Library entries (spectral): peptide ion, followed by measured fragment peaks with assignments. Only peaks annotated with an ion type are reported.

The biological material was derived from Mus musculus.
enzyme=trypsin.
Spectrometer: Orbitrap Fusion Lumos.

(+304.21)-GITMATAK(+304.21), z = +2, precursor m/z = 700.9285
"950.5378","22" (b7)
"932.5219","14" (b7-18)
"926.5294","46" (y6)
"879.4965","52" (b6)
"861.4906","21" (b6-18)
"851.4971","18" (a6)
"825.4880","37" (y5)
"778.4521","97" (b5)
"707.4118","83" (b4)
"694.4442","70" (y4)
"679.4166","24" (a4)
"623.4100","68" (y3)
"605.3886","11" (y3-18)
"576.3694","100" (b3)
"558.3530","13" (b3-18)
"522.3577","45" (y2)
"475.3227","73" (b2)
"451.3221","94" (y1)
"447.3288","43" (a2)
"362.2388","99" (b1)
"305.2167","70" (cleaved tag)
Probability: 99%

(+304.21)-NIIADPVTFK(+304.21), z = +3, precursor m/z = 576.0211
"895.5647","4" (y5)
"831.4929","82" (b5)
"814.4740","2" (b5-17)
"798.5078","6" (y4)
"780.4973","2" (y4-18)
"716.4657","15" (b4)
"699.4391","55" (y3)
"681.4300","3" (y3-18)
"645.4289","32" (b3)
"617.4321","3" (a3)
"598.3915","38" (y2)
"532.3438","100" (b2)
"504.3478","15" (a2)
"451.3221","71" (y1)
"419.2592","45" (b1)
"391.2617","3" (a1)
"390.7540","2" (y4-18^2+)
"305.2164","8" (cleaved tag)
"300.1585","3" (internal IAD)
"299.7017","2" (y2^2+)
"298.1780","7" (internal PVT)
"284.1263","2" (internal ADP)
"280.1679","6" (internal PVT-18)
"249.1246","2" (internal TF)
"221.1298","12" (internal TF-28)
"213.0883","4" (internal DP)
"201.1249","5" (internal VT)
"197.1291","10" (internal PV)
"185.0936","7" (internal DP-28)
"169.1343","35" (internal PV-28)
"120.0815","14" (immonium F)
Probability: 99%

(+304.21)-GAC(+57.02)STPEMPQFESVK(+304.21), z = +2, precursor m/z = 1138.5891
"1007.4827","79" (b7)
"979.4901","24" (a7)
"913.5336","28" (y5)
"781.3879","98" (b5)
"766.4740","22" (y4)
"763.3735","28" (b5-18)
"753.3937","41" (a5)
"748.4506","7" (y4-18)
"730.3291","7" (internal PEMPQF)
"680.3373","65" (b4)
"662.3336","12" (b4-18)
"652.3473","23" (a4)
"637.4240","65" (y3)
"593.3035","34" (b3)
"565.3146","21" (a3)
"550.3909","25" (y2)
"451.3221","100" (y1)
"433.2776","33" (b2)
"405.2809","23" (a2)
"373.1891","18" (internal PQF)
"362.2397","35" (b1)
"305.2158","42" (cleaved tag)
"227.1040","20" (internal PE)
"226.1200","34" (internal PQ)
"198.1255","7" (internal PQ-28)
Probability: 99%